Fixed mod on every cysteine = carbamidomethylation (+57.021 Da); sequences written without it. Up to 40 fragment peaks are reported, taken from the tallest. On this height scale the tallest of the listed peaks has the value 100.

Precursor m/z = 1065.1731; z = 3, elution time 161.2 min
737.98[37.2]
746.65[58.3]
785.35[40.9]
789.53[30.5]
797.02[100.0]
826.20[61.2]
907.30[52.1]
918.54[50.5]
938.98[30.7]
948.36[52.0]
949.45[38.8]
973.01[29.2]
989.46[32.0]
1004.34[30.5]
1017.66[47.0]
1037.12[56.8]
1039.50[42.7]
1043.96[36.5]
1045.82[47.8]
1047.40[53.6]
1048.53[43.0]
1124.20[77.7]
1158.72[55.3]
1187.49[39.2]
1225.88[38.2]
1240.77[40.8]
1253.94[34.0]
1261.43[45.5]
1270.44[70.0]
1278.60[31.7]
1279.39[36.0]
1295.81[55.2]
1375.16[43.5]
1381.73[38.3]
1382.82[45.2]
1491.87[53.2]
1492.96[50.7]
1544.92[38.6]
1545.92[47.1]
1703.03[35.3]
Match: [Carbamyl]-LLEWAEYVGNYYGTPVDYVEQTLQDGK 40%
Observed mass: 3192.497 Da
Peak labels:
m/z 797.02: y14 2+
m/z 746.65: y13 2+
m/z 1295.81: y11
m/z 1047.40: b8
m/z 1491.87: y13
m/z 907.30: y16 2+
m/z 948.36: b7
m/z 1492.96: y13 iso1
m/z 918.54: y8
m/z 1045.82: y18 2+
m/z 1017.66: y9
m/z 1048.53: b8 iso1
m/z 785.35: b6
m/z 949.45: b7 iso1
m/z 1544.92: b12
m/z 1381.73: b11
m/z 1703.03: b14
m/z 789.53: y7

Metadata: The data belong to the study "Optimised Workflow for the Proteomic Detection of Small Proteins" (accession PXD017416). Source species: Bacillus subtilis subsp. subtilis str. 168. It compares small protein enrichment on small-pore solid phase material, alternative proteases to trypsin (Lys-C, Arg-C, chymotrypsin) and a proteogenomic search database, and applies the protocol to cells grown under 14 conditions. The sample: strain: 168 trp+; material: cells; extract: Lys-C digest; method: LTQ Orbitrap Elite, CID. The proteins underwent trypsin digestion. Fragmentation | CID. Fragment masses are of low resolution, good to about 0.5 m/z.